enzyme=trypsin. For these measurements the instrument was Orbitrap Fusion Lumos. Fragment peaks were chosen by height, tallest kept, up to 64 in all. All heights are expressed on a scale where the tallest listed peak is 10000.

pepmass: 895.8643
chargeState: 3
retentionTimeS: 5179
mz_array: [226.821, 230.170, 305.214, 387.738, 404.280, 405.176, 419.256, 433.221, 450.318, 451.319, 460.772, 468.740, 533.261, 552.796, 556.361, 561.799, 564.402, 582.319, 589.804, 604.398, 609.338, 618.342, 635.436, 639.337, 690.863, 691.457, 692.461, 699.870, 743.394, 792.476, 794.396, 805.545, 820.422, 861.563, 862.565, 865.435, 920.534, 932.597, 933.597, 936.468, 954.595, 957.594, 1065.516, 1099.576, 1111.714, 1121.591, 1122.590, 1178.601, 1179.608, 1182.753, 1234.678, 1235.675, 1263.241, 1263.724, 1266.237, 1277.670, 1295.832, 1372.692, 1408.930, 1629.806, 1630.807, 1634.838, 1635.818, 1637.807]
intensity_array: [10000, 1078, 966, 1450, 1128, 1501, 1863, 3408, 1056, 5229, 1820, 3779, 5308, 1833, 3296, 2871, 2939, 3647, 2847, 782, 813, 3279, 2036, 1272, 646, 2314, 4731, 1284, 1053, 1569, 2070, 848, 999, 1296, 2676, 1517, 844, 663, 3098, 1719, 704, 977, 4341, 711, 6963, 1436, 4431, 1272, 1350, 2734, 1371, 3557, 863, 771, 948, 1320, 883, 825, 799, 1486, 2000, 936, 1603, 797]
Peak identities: 305.214 -> whole tag, 419.256 -> b1, 451.319 -> y1, 556.361 -> y4^2+, 582.319 -> b2, 794.396 -> b4, 865.435 -> b5, 936.468 -> b6, 1065.516 -> b7, 1111.714 -> y4, 1178.601 -> b8, 1179.608 -> b8 iso1, 1182.753 -> y5, 1277.670 -> b9, 1295.832 -> y6, 1408.930 -> y7
Top hit: [TMTpro]-NYPDAAELVLLAPMK[TMTpro]K[TMTpro] (confidence 0.99)
Chemical formula: C105[13C]21H208N22[15N]6O32S
Calculated mass: 2684.5757 Da
Precursor mass error: -1.7 ppm
Intensity explained: 30%
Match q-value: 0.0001
Precursor neutral mass: 2684.571 Da
Order taken from the database: P3-D4, P13-K15